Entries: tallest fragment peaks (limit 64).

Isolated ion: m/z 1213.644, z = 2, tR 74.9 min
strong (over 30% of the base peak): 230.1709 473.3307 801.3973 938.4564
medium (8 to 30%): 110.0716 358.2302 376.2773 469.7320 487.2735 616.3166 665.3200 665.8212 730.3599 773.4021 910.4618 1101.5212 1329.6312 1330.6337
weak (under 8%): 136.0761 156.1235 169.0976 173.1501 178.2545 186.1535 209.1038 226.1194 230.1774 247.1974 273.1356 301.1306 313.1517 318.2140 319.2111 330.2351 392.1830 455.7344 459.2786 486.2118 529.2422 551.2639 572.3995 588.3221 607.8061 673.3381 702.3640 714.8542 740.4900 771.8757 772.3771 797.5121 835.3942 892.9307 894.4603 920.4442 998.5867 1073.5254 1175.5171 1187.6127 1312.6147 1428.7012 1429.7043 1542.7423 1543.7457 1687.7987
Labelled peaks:
m/z 376.2773: y1 +K(+229.16)
m/z 473.3307: y2 +P
m/z 572.3995: y3 +V
m/z 740.4900: y5 +PA
m/z 797.5121: y6 +G
m/z 998.5867: y8 +NS
m/z 358.2302: b1 +(+229.16)-Q
m/z 487.2735: b2 +E
m/z 616.3166: b3 +E
m/z 673.3381: b4 +G
m/z 730.3599: b5 +G
m/z 801.3973: b6 +A
m/z 938.4564: b7 +H
m/z 1101.5212: b8 +Y
m/z 607.8061: b9^2 +L
m/z 1329.6312: b10 +D
m/z 665.3200: b10^2
m/z 1428.7012: b11 +V
m/z 714.8542: b11^2
m/z 1542.7423: b12 +N
m/z 771.8757: b12^2
m/z 920.4442: b7-18
m/z 1312.6147: b10-17
m/z 835.3942: b14-17^2
m/z 330.2351: a1
m/z 459.2786: a2
m/z 588.3221: a3
m/z 702.3640: a5
m/z 773.4021: a6
m/z 910.4618: a7
m/z 1073.5254: a8
m/z 169.0976: internal-PA
m/z 209.1038: internal-AH
m/z 226.1194: internal-GPA
m/z 273.1356: internal-HY-28
m/z 301.1306: internal-HY
m/z 313.1517: internal-SGPA
m/z 392.1830: internal-YLD
m/z 529.2422: internal-HYLD
m/z 110.0716: imm(H)
m/z 136.0761: imm(Y)
m/z 230.1709: intact tag
m/z 665.8212: b10^2 isotope
m/z 772.3771: b12^2 isotope
m/z 1330.6337: b10 isotope
m/z 1429.7043: b11 isotope
m/z 1543.7457: b12 isotope
Call: (+229.16)-QEEGGAHYLDVNSGPAVPK(+229.16) (99%)
PTMs: a TMT 6/10/11-plex tag on the N-terminus and a TMT 6/10/11-plex tag on K19 | Molecular formula: C101[13C]8H170N26[15N]2O34 | Monoisotopic mass: 2425.2643 Da | Intensity explained: 88% | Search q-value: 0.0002 | From protein: Dihydropteroate synthase DHPS (Dhaf_2792, B8FX97) | Residues: 34-52 | Species: Desulfitobacterium hafniense

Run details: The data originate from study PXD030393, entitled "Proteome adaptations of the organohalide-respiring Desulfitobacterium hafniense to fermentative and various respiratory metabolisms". The biological source of the sample is Desulfitobacterium hafniense DCB-2. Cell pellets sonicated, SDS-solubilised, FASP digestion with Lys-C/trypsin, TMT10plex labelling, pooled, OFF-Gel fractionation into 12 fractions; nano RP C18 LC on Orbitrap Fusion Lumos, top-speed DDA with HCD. The digest was prepared with trypsin. The peptide ions were fragmented by HCD; the mass spectrometer was Orbitrap Fusion Lumos.